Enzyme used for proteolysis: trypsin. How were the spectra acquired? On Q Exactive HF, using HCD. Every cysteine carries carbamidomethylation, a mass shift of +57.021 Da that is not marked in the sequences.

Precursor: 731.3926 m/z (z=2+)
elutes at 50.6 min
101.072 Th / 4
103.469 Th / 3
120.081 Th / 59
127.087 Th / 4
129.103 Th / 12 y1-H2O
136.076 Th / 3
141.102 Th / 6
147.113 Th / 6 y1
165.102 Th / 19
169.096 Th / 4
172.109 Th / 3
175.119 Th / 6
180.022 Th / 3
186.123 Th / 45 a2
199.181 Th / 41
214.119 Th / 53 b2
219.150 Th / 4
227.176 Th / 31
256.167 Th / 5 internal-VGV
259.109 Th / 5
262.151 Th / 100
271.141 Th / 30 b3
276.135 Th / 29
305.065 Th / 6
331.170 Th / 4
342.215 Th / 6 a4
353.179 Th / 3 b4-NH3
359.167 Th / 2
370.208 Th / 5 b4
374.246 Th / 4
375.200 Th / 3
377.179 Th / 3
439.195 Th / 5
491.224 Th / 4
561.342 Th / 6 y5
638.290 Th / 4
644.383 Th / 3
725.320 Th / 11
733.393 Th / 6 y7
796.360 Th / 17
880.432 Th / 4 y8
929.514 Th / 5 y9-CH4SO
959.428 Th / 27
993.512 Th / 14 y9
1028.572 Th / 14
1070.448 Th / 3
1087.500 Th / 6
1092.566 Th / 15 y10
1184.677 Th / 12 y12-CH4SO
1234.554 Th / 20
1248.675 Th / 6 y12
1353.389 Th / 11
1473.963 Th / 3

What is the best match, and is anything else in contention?
NVGVVLM(+15.99)GDGLMIK
Conf.: 99%

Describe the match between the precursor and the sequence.
Taking 731.3938 as the calculated m/z, the error equals -1.7 ppm.

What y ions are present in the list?
y1, y5, y7, y8, y9, y10 and y12.

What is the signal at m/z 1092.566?
m/z 1092.566 corresponds to y10, i.e. the last 10 residues (VLMGDGLMIK), charge 1+.